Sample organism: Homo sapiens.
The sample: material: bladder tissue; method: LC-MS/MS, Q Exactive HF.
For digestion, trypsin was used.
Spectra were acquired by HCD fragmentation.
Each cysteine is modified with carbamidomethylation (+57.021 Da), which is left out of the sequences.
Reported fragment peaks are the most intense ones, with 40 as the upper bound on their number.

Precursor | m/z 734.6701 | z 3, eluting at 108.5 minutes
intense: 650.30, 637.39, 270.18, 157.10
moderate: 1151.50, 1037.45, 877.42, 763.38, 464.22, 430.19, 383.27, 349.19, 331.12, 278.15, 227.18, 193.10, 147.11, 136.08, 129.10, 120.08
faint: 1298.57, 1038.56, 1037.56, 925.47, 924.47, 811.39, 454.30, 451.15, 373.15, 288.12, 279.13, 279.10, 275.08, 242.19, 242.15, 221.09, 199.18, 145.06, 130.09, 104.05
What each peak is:
270.18,b2
157.10,b1
650.30,y5
129.10,a1
383.27,b3
136.08,imm Y
464.22,y4
120.08,imm F
147.11,y1
349.19,y3
1037.45,y8
1151.50,y9
877.42,y7
193.10,internal GY-CO
763.38,y6
227.18,internal LL
278.15,y2
199.18,internal LL-CO
130.09,y1-NH3
454.30,b4
221.09,internal GY
242.19,a2
451.15,internal GYDD
1298.57,y10
373.15,internal WDA
104.05,imm M
275.08,internal NC
242.15,internal LAG
279.10,internal YD
Match: (carb)-LLLAGYDDFNCNIWDAMK (prob. 0.99)
Modifications: carbamylation on the N-terminus
Elemental formula: C98H144N24O30S2
Theoretical neutral mass: 2200.9922 Da
Share of listed intensity explained: 76%
Cleavages seen: 14 of 17
Protein: Guanine nucleotide-binding protein G(I)/G(S)/G(T) subunit beta-2 (GNB2, P62879)
Species: Homo sapiens